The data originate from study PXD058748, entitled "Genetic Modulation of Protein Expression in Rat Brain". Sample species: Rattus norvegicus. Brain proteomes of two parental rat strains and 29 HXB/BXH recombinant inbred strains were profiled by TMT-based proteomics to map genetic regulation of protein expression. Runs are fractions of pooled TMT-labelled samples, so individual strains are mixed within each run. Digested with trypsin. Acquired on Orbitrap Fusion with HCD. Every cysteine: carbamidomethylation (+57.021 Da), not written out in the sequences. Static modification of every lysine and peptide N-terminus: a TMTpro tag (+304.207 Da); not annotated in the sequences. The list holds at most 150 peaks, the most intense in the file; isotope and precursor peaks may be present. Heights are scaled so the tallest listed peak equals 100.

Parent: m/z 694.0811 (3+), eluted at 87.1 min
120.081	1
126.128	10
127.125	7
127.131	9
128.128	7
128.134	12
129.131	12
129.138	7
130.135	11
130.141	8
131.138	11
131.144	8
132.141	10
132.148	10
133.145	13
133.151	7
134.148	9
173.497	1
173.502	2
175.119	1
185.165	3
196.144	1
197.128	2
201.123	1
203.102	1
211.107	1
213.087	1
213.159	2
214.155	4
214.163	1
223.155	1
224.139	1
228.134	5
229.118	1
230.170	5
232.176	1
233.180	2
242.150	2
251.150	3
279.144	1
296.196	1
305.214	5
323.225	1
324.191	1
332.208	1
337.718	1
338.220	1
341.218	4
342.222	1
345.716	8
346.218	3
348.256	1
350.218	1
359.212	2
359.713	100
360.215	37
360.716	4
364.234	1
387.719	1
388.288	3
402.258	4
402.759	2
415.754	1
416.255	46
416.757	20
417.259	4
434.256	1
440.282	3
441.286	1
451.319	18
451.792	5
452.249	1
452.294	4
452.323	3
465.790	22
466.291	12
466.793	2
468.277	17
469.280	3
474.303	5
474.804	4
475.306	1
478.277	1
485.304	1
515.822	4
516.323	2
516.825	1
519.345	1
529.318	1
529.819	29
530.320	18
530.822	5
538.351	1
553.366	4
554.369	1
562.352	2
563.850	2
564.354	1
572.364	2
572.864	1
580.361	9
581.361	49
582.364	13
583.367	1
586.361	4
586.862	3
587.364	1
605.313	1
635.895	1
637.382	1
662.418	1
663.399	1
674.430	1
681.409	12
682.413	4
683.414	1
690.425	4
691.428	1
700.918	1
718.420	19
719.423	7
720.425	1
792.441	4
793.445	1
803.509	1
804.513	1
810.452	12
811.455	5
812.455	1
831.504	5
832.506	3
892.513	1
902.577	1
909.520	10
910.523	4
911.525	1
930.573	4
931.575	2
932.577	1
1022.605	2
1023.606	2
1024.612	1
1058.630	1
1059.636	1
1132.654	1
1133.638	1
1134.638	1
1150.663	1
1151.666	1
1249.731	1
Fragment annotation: 451.319: y1 | 580.361: y2 | 681.409: y3 | 810.452: y4 | 909.520: y5 | 1022.605: y6 | 1150.663: y7 | 1249.731: y8 | 468.277: b1 | 581.361: b2 | 718.420: b3 | 359.713: b3^2 | 831.504: b4 | 416.255: b4^2 | 930.573: b5 | 465.790: b5^2 | 1058.630: b6 | 529.819: b6^2 | 586.361: b7^2 | 635.895: b8^2 | 562.352: y2-H2O | 663.399: y3-H2O | 792.441: y4-H2O | 1132.654: y7-H2O | 1133.638: y7-NH3 | 440.282: a1 | 553.366: a2 | 690.425: a3 | 803.509: a4 | 902.577: a5 | 185.165: internal-LV-CO | 201.123: internal-VE-CO | 211.107: internal-VE-H2O | 213.159: internal-LV | 214.155: internal-QI-CO | 223.155: internal-IH-CO | 228.134: internal-VQ | 229.118: internal-VE | 242.150: internal-QI | 251.150: internal-IH | 341.218: internal-LVQ | 350.218: internal-HLV | 364.234: internal-IHL | 478.277: internal-HLVQ | 305.214: intact tag | 126.128: tag reporter | 127.125: tag reporter | 127.131: tag reporter | 128.128: tag reporter | 128.134: tag reporter | 129.131: tag reporter | 129.138: tag reporter | 130.135: tag reporter | 130.141: tag reporter | 131.138: tag reporter | 131.144: tag reporter | 132.141: tag reporter | 132.148: tag reporter | 133.145: tag reporter | 133.151: tag reporter | 134.148: tag reporter | 214.163: internal-LV M+1 | 342.222: internal-LVQ M+1 | 360.215: b3^2 M+1 | 360.716: b3^2 M+2 | 416.757: b4^2 M+1 | 417.259: b4^2 M+2 | 441.286: a1 M+1 | 466.291: b5^2 M+1 | 466.793: b5^2 M+2 | 469.280: b1 M+1 | 530.320: b6^2 M+1 | 530.822: b6^2 M+2 | 554.369: a2 M+1 | 582.364: b2 M+1 | 583.367: b2 M+2 | 586.862: b7^2 M+1 | 587.364: b7^2 M+2 | 682.413: y3 M+1 | 683.414: y3 M+2 | 691.428: a3 M+1 | 719.423: b3 M+1 | 720.425: b3 M+2 | 793.445: y4-H2O M+1 | 804.513: a4 M+1 | 811.455: y4 M+1 | 812.455: y4 M+2 | 832.506: b4 M+1 | 910.523: y5 M+1 | 911.525: y5 M+2 | 931.575: b5 M+1 | 932.577: b5 M+2 | 1023.606: y6 M+1 | 1024.612: y6 M+2 | 1059.636: b6 M+1 | 1134.638: y7-NH3 M+1 | 1151.666: y7 M+1
Proposed peptide: YIHLVQIVETEK
Confidence in the match: 0.99
PTMs: only the fixed ones
Share of listed intensity explained: 89%
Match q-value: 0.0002
Measured neutral mass: 2079.221 Da
Order not fixed by the main ion series: none